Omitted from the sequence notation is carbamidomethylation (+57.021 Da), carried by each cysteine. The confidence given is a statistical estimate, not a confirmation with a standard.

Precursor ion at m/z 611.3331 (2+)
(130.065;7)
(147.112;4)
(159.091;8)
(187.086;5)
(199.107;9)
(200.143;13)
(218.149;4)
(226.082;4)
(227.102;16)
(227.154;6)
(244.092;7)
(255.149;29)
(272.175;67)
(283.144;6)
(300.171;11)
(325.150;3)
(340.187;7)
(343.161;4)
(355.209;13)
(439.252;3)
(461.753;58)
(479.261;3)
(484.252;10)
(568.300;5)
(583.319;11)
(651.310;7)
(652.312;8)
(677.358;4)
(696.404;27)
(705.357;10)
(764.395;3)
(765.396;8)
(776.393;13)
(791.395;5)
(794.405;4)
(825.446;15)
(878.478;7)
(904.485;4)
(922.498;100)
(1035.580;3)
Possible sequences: {"WLPELVEHAK": 0.99}
Modifications: none | Formula: C58H88N14O15 | Calculated monoisotopic mass: 1220.6554 Da | Intensity explained: 73% | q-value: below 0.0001 | Species: Homo sapiens | Observed mass: 1220.652 Da
Ion assignments: 922.50 = y8; 272.18 = a2; 461.75 = y8++; 696.40 = y6; 227.10 = int(PE); 825.45 = y7; 355.21 = y3; 300.17 = b2; 583.32 = y5; 705.36 = int(PELVEH); 484.25 = y4; 199.11 = int(PE-CO); 159.09 = imm W; 340.19 = int(LPE); 568.30 = int(PELVE); 904.49 = y8-H2O; 218.15 = y2; 147.11 = y1; 439.25 = int(PELV); 1035.58 = y9
Further peaks fit a co-eluting peptide: ENVLIGDGAGFK (2+, m/z 610.32): 244.09 = b2; 343.16 = b3; 479.26 = y5; 651.31 = y7; 764.40 = y8

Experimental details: This sample is of Homo sapiens origin. Digestion enzyme: trypsin. Measured on Orbitrap Fusion Lumos.